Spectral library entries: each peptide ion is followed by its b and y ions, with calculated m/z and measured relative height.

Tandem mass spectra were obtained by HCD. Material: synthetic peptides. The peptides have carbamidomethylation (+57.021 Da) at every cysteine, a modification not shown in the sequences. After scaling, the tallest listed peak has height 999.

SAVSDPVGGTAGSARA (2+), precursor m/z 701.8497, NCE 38
159.076 343 b2, 258.145 164 b3, 317.193 31 y3, 345.177 26 b4, 460.204 24 b5,
472.251 94 y11^2, 532.284 88 y6, 633.331 50 y7, 656.325 17 b7, 690.353 132 y8,
747.374 604 y9, 846.443 150 y10, 943.496 999 y11, 1058.522 82 y12, 1145.555 158 y13,
1244.623 23 y14

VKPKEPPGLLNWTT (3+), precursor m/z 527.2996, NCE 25
120.066 999 y1, 221.113 368 y2, 228.171 858 b2, 291.684 13 b5^2, 340.211 41 b6^2,
388.737 23 b7^2, 407.193 14 y3, 417.248 12 b8^2, 453.318 18 b4, 473.790 88 b9^2,
530.332 157 b10^2, 582.361 86 b5, 587.353 890 b11^2, 628.338 29 y11^2, 676.864 128 y12^2,
679.414 18 b6, 680.393 622 b12^2, 730.917 396 b13^2, 833.488 62 b8, 998.531 14 y9,
1059.656 70 b10, 1173.699 106 b11

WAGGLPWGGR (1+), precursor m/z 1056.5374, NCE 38
175.119 814 y1, 232.140 141 y2, 258.124 333 b2, 289.162 300 y3, 372.167 668 b4,
475.241 142 y4, 485.251 249 b5, 572.294 999 y5, 685.378 127 y6, 742.399 138 y7,
799.421 175 y8, 870.458 142 y9

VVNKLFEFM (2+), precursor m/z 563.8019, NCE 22
150.058 498 y1, 199.144 583 b2, 297.127 610 y2, 313.187 56 b3, 351.221 3 b6^2,
415.742 79 b7^2, 426.169 90 y3, 441.282 63 b4, 464.733 11 y7^2, 489.276 175 b8^2,
514.268 58 y8^2, 554.366 117 b5, 573.238 87 y4, 686.322 44 y5, 701.434 182 b6,
814.417 76 y6, 830.477 609 b7, 928.460 999 y7, 977.545 370 b8, 1027.528 127 y8

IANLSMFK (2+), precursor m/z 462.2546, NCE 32
147.113 161 y1, 185.128 415 b2, 294.181 450 y2, 299.171 185 b3, 412.255 6 b4,
425.222 259 y3, 512.254 447 y4, 625.338 225 y5, 739.381 765 y6, 810.418 999 y7

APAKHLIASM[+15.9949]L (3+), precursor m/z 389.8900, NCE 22
132.102 253 y1, 169.097 51 b2, 240.134 13 b3, 253.148 15 b5^2, 279.137 17 y2,
309.690 33 b6^2, 366.232 72 b7^2, 368.229 23 b4, 401.750 132 b8^2, 445.266 999 b9^2,
500.286 19 y9^2, 505.288 62 b5, 518.784 883 b10^2, 548.813 27 y10^2, 618.372 31 b6,
731.456 56 b7, 802.493 31 b8, 889.525 21 b9

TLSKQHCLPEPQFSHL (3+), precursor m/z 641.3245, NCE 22
215.139 221 b2, 269.161 34 y2, 356.193 21 y3, 364.690 142 y6^2, 428.211 245 b7^2,
477.738 549 y8^2, 484.753 999 b8^2, 533.279 20 b9^2, 534.280 104 y9^2, 597.800 477 b10^2,
614.295 86 y10^2, 631.320 26 y5, 695.383 63 b6, 710.356 65 b12^2, 728.373 383 y6,
783.890 25 b13^2, 810.901 34 y13^2, 827.406 147 b14^2, 854.417 574 y14^2, 855.414 314 b7,
895.936 30 b15^2, 954.468 835 y8, 968.498 266 b8, 1067.552 35 y9, 1194.594 21 b10

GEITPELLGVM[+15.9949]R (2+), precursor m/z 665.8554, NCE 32
175.119 57 y1, 187.071 345 b2, 300.155 326 b3, 322.154 38 y2, 401.203 415 b4,
421.223 25 y3, 465.758 539 y8^2, 478.244 305 y4, 498.256 9 b5, 516.281 125 y9^2,
591.328 218 y5, 627.298 13 b6, 704.412 204 y6, 740.383 25 b7, 833.455 118 y7,
853.467 5 b8, 930.508 999 y8, 1031.555 158 y9, 1144.639 22 y10